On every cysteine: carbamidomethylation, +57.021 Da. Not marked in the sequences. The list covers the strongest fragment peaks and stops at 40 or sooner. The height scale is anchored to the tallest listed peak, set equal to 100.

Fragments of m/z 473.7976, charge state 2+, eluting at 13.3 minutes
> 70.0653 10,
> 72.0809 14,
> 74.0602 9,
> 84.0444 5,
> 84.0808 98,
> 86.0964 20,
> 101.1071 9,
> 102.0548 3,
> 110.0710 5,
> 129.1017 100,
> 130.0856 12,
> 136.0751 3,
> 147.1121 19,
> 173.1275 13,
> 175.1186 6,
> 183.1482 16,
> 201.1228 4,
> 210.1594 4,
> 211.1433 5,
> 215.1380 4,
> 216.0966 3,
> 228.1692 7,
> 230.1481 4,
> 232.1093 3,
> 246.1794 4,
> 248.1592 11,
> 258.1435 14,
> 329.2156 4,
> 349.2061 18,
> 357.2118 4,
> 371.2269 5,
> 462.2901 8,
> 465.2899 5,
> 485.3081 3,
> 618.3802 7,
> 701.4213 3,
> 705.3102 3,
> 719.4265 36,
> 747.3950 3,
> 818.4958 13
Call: KVTGVITTK (strong, 90%)
Mods: none; Calculated mass: 945.5859 Da; Explained intensity: 84%; Source protein: Oxysterol-binding protein (MEDL_33886, A0A8S3SNY9); Position in protein: 593-601; Taxon: Mytilus edulis; Neutral mass: 945.581 Da; Residues the ladder does not order: G4-V5
Fragment ions:
ion	m/z
y1	147.1121
y2	248.1592
y3	349.2061
y4	462.2901
y6	618.3802
y7	719.4265
y8	818.4958
b2	228.1692
b3	329.2156
b5	485.3081
y1-H2O	129.1017
y1-NH3	130.0856
y2-H2O	230.1481
y7-H2O	701.4213
b2-H2O	210.1594
b2-NH3	211.1433
a1	101.1071
p-NH3++	465.2899
VTG internal	258.1435
VTGV internal	357.2118
TGVI internal	371.2269
immonium V	72.0809
immonium T	74.0602
immonium K-NH3	84.0808
immonium L/I	86.0964

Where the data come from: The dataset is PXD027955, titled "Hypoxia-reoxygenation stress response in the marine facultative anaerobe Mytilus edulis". This one is from Mytilus edulis. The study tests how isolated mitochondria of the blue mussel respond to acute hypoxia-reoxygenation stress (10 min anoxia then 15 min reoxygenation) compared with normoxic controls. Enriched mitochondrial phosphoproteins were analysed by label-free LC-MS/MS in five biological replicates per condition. Sample details: material: digestive gland mitochondria; extract: phosphoprotein enrichment; treatment: normoxic control. The sample was digested using trypsin. MS instrument: Q Exactive.